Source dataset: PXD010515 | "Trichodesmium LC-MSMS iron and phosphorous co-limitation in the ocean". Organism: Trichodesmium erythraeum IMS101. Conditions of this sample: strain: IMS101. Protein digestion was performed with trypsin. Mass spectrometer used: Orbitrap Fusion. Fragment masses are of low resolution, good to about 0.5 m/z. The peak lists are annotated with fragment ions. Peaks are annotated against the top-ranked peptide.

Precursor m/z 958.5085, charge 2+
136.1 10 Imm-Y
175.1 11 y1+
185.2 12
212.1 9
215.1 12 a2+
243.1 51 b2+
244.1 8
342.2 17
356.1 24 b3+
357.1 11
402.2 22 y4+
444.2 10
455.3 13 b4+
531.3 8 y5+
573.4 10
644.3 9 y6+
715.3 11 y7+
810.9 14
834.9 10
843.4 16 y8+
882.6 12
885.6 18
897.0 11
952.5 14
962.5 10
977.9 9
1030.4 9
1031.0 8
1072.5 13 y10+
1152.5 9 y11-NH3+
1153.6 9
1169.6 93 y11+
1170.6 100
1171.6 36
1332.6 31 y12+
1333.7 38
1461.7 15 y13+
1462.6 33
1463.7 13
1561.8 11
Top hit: LELVEYPTQQALEGGLR 0.99
Molecular formula: C85H138N22O28
Calculated mass: 1915.0051 Da
Bond coverage: 12 of 16
From protein: Putative multicomponent Na+:H+ antiporter subunit B (Tery_1619, Q115C6)
Residues: 116-132
Species: Trichodesmium erythraeum